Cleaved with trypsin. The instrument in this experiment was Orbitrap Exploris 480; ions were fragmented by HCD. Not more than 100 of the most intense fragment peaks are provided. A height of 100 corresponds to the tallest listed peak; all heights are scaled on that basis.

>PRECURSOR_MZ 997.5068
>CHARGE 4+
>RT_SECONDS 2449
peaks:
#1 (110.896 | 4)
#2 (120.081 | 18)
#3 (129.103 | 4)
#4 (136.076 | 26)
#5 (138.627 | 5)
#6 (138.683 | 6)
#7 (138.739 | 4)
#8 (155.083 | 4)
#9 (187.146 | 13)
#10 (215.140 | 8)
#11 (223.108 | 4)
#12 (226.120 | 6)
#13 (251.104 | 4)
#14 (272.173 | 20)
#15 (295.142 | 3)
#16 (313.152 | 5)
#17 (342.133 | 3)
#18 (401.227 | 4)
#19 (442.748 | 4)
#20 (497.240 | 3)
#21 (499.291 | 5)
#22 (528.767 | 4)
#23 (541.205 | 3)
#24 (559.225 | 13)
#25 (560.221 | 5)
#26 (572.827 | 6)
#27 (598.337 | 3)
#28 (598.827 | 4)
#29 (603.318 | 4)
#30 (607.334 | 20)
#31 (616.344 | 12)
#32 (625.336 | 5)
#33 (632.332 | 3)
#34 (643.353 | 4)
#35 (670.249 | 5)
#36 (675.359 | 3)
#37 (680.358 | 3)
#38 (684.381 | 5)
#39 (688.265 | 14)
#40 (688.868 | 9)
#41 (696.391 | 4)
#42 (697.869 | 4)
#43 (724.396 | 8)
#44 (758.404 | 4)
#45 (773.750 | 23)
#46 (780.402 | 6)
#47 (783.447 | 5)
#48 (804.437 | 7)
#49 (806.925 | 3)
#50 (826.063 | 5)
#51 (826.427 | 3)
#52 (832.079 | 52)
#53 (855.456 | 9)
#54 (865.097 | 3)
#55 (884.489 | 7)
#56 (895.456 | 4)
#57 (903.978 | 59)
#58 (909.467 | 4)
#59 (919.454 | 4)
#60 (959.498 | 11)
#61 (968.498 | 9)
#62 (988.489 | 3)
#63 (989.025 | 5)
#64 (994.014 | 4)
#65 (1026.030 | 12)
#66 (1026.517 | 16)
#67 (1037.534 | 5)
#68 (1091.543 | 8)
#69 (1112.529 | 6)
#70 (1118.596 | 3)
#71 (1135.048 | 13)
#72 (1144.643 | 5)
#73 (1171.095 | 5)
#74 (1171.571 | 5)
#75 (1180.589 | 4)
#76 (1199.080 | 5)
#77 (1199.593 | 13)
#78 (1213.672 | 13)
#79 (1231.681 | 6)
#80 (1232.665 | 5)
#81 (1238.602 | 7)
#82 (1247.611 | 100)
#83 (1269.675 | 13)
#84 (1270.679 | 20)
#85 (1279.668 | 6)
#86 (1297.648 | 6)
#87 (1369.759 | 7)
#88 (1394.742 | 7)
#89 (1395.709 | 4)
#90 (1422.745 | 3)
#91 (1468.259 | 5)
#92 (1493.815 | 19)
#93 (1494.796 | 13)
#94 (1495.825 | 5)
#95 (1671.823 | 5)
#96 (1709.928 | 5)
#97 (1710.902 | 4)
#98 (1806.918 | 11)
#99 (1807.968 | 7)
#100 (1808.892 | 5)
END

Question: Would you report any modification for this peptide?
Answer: No.

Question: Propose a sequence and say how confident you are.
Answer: TIGQKLQDLFSYVPGASMDEPPPLTTYKEHELEPR [secure, 99%]

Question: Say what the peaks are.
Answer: y2 at 272.17, y5 at 643.35, y6 at 780.40, y8 at 1037.53, y12^2+ at 758.40, y13^2+ at 806.93, y14^2+ at 855.46, y15^2+ at 903.98, y16^2+ at 968.50, y17^2+ at 1026.03, y18^2+ at 1091.54, y19^2+ at 1135.05, y21^2+ at 1199.08, y22^2+ at 1247.61, y22^3+ at 832.08, y23^3+ at 865.10, y24^3+ at 919.45, b2 at 215.14, b8 at 884.49, b8^2+ at 442.75, b9^2+ at 499.29, b10 at 1144.64, b10^2+ at 572.83, b11 at 1231.68, b11^2+ at 616.34, b12 at 1394.74, b12^2+ at 697.87, b13 at 1493.82, b19^2+ at 1026.52, y5-18 at 625.34, y15-17^2+ at 895.46, y16-18^2+ at 959.50, y22-18^2+ at 1238.60, b11-18 at 1213.67, b11-18^2+ at 607.33, b12-18^2+ at 688.87, a2 at 187.15, int. PG at 155.08, int. SY-28 at 223.11, int. PGA at 226.12, int. SY at 251.10, int. PGAS at 313.15, int. DEP at 342.13, int. FSYV at 497.24, int. PGASMD at 559.23, immonium F at 120.08, immonium Y at 136.08

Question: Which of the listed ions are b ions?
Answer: b2, b8, b9, b10, b11, b12, b13 and b19.

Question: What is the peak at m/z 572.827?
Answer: The ion b10^2+ gives the peak at m/z 572.827; it corresponds to the first 10 residues (TIGQKLQDLF), charge 2+.

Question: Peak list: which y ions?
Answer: y2, y5, y6, y8, y12, y13, y14, y15, y16, y17, y18, y19, y21, y22, y23 and y24.